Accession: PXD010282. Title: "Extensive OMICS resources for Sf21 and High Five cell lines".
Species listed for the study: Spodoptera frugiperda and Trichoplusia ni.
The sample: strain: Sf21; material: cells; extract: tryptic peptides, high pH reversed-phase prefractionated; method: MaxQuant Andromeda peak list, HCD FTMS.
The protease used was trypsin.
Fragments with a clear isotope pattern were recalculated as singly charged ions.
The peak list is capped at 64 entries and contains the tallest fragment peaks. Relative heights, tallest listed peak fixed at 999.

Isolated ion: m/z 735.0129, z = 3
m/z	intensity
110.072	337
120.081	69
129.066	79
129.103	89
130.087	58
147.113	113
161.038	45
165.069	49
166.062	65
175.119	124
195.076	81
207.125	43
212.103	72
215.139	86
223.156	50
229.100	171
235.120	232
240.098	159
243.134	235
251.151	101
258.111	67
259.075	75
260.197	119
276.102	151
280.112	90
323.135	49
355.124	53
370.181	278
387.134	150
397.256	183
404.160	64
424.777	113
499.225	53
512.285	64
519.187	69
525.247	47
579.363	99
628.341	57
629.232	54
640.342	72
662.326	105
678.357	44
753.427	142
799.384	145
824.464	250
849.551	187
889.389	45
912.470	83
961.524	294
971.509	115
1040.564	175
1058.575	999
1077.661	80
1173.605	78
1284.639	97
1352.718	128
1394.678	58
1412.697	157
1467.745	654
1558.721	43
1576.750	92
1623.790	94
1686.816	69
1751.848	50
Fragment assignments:
* 147.113 = y1 +K
* 260.197 = y2 +L
* 397.256 = y3 +H
* 512.285 = y4 +D
* 640.342 = y5 +Q
* 753.427 = y6 +L
* 824.464 = y7 +A
* 961.524 = y8 +H
* 1058.575 = y9 +P
* 1173.605 = y10 +D
* 1576.750 = y13 +M[+15.9949]QQ
* 370.181 = b3 +C[+39.9949]IL
* 499.225 = b4 +E
* 129.103 = y1-H2O
* 130.087 = y1-NH3
* 1040.564 = y9-H2O
* 1284.639 = y11-NH3
* 1412.697 = y12-NH3
* 1686.816 = y14-H2O
* 229.100 = a2
* 207.125 = int. PH-CO
* 215.139 = int. LE-CO
* 223.156 = int. HL-CO
* 235.120 = int. PH
* 240.098 = int. EQ-H2O
* 243.134 = int. LE
* 251.151 = int. HL
* 258.111 = int. EQ
* 276.102 = int. QM[+15.9949]
* 404.160 = int. QM[+15.9949]Q
* 519.187 = int. M[+15.9949]QQD
* 662.326 = int. PHALQD
* 110.072 = imm H
Ranked matches:
  C[+39.9949]ILEQM[+15.9949]QQDPHALQDHLK - moderate
Precursor neutral mass: 2202.017 Da